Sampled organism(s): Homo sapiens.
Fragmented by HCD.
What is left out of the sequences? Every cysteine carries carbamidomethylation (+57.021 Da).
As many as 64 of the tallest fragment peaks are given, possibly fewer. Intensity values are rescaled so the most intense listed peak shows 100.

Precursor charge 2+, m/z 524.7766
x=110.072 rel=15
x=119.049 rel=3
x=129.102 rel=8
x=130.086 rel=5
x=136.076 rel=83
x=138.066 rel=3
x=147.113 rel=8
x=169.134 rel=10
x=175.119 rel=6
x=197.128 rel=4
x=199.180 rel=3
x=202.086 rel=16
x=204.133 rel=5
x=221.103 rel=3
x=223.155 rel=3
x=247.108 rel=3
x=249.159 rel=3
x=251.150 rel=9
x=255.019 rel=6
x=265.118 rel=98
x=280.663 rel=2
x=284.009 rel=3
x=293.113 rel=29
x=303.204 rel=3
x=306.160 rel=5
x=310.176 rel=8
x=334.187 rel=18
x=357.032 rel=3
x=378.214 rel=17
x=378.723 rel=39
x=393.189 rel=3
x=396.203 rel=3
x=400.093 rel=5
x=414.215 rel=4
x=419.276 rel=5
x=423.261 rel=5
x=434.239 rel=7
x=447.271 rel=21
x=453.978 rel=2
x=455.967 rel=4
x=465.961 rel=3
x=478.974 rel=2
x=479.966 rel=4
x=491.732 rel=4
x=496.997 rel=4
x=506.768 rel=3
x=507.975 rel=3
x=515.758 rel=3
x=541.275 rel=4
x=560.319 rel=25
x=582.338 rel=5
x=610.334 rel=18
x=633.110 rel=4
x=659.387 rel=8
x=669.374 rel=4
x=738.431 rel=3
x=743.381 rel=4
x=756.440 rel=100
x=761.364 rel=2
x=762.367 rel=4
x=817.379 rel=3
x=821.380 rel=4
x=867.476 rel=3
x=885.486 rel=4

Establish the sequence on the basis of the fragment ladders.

The precursor ion at m/z 524.7766 carries charge 2+, so its neutral mass is 1047.539 Da.

From the C-terminus, the y series, with water plus one proton (19.018) as its origin:
y1 147.113: +128.095 = K
y2 310.176: +163.063 = Y
y3 423.261: +113.085 = L/I
y4 560.319: +137.058 = H
y5 659.387: +99.068 = V
y6 756.440: +97.053 = P
y7 885.486: +129.046 = E
End of the y ladder to MH+: 163.06 = Y

Spectrum assigned to YEPVHLYK (calc. 1047.539 Da). The steps do not tell L from I, so the letters chosen there are not shown by the ladders.

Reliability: 99%
Peak assignments: y1 = 147.113; y2 = 310.176; y3 = 423.261; y4 = 560.319; y4 2+ = 280.663; y5 = 659.387; y6 = 756.440; y6 2+ = 378.723; y7 = 885.486; b2 = 293.113; y1-H2O = 129.102; y1-NH3 = 130.086; y7-H2O = 867.476; y7-H2O 2+ = 434.239; a2 = 265.118; int PV-CO = 169.134; int PV = 197.128; int HL-CO = 223.155; int HL = 251.150; int PVH = 334.187; int HLY = 414.215; int PVHL = 447.271; int PVHLY = 610.334; imm(H) = 110.072; imm(Y) = 136.076